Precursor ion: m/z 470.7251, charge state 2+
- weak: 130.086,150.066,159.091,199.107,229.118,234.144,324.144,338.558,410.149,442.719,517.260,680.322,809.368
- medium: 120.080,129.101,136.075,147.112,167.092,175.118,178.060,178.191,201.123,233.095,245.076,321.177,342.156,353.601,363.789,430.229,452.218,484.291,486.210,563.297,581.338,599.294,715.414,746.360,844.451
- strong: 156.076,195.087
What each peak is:
* 120.080 = imm(F)
* 156.076 = y1
* 159.091 = imm(W)
* 167.092 = a2
* 195.087 = b2
* 201.123 = internal LS
* 324.144 = b3-H2O
* 342.156 = b3
* 486.210 = y4
* 599.294 = b6
* 746.360 = y6
Assignment: GHFLSGWH
P(correct): 95%
PTMs: none
Chemical formula: C45H57N13O10
Error: +0.5 ppm
Protein match: Ficolin-2 (FCN2, Q15485)
Position in protein: 112-119
Specificity: one end was not made by the enzyme

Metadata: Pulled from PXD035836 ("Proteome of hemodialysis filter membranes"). Origin (species): Homo sapiens. Recorded for this sample: material: hemodialysis membrane eluate; clinical group: end stage renal disease; treatment: hemodialysis; extract: chaotropic buffer elution; method: Orbitrap Fusion Lumos. The protease here was trypsin. Precursors were fragmented using HCD.